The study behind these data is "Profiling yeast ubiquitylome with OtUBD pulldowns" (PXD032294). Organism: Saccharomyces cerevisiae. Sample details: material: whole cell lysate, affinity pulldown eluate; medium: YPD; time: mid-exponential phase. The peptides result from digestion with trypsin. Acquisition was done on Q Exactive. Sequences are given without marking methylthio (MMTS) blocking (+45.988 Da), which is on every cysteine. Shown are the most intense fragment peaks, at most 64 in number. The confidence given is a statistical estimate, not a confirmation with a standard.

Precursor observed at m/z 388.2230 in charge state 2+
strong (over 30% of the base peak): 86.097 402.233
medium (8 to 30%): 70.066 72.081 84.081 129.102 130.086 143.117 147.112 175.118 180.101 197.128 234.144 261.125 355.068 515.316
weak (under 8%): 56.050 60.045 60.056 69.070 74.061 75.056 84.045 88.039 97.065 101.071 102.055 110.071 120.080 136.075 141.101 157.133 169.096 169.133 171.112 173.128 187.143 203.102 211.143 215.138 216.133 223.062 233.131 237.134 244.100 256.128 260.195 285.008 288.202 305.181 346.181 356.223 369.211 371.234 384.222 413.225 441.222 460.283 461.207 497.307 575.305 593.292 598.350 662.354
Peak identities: 147.11 (y1); 234.14 (y2); 305.18 (y3); 402.23 (y4); 515.32 (y5); 662.35 (y6); 261.13 (b2); 129.10 (y1-H2O); 130.09 (y1-NH3); 216.13 (y2-H2O); 384.22 (y4-H2O); 497.31 (y5-H2O); 598.35 (y6-CH4SO); 197.13 (b2-CH4SO); 233.13 (a2); 356.22 (parent-CH4SO++); 141.10 (int(PA-CO)); 169.10 (int(PA)); 211.14 (int(IP)); 256.13 (int(PAS)); 369.21 (int(IPAS)); 60.05 (S immonium); 70.07 (P immonium); 84.08 (K-NH3 immonium); 86.10 (L/I immonium)
Possible identities:
* IM[+15.9949]IPASK | confident
Modifications: oxidation on M2
Molecular formula: C34H62N8O10S
Error: +0.6 ppm
Cleavages seen: 6 of 6
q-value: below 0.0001
Protein match: Alpha-1,2 mannosyltransferase KTR1 (KTR1, P27810)
Location: 4-10